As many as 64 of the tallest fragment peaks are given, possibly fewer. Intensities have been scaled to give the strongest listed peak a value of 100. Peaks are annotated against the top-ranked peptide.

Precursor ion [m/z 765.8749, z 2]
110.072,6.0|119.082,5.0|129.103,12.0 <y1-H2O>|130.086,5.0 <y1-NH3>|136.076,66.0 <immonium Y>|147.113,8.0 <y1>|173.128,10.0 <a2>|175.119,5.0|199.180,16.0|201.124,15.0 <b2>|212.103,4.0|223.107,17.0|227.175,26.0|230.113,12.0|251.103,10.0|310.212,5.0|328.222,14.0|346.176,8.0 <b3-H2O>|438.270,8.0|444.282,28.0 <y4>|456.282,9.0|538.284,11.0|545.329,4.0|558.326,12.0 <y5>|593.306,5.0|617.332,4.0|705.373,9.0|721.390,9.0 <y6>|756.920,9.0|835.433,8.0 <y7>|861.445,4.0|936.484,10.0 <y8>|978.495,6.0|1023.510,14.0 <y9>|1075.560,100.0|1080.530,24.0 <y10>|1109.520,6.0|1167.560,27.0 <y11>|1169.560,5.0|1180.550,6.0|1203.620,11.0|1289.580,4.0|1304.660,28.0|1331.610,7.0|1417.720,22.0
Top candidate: ISYSGSTNYNPSLK
Reliability: 99%
Mods: none | Error: -0.6 ppm | Share of listed intensity explained: 40% | Cleavages seen: 10 of 13 | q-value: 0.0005

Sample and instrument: The specimen is from Mus musculus. Sample conditions: material: brain. For digestion, trypsin was used. Data acquired on Q Exactive.